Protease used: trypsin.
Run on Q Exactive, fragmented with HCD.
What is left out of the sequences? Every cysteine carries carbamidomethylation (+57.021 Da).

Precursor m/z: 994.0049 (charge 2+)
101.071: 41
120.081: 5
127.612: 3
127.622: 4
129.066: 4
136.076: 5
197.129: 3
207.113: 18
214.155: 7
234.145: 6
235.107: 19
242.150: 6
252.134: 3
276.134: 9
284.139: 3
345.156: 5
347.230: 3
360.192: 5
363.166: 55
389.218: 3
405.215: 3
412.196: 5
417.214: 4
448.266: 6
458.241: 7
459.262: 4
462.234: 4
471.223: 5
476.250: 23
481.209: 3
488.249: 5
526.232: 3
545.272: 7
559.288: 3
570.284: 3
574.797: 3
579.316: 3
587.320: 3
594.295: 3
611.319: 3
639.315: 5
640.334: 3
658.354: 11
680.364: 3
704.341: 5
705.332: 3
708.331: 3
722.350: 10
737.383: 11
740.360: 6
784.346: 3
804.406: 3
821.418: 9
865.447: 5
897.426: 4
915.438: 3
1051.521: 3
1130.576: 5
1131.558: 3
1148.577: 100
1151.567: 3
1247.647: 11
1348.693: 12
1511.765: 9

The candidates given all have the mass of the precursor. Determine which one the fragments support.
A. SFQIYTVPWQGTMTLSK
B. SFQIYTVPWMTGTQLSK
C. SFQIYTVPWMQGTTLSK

(A)

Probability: 99%
Identified fragments: y10 = 1148.58, b3 = 363.17, immonium Q = 101.07, b4 = 476.25, b2 = 235.11, a2 = 207.11, y12 = 1348.69, y11 = 1247.65, y7 = 737.38, b6-H2O = 722.35, b7-H2O = 821.42, int. FQ = 276.13, y13 = 1511.77, int. QI-CO = 214.16, b4-H2O = 458.24, int. QI = 242.15, y2 = 234.15, b6 = 740.36, b5 = 639.32, int. PWQ = 412.20, y10-H2O = 1130.58, b3-H2O = 345.16, y8 = 865.45, immonium Y = 136.08, immonium F = 120.08, y5 = 579.32, y10^2+ = 574.80, y10-NH3 = 1131.56, a5 = 611.32, int. QIY = 405.22, y3 = 347.23, int. PW = 284.14, y9 = 1051.52, int. FQI = 389.22, y14-NH3^2+ = 804.41, int. VP = 197.13, y6 = 680.36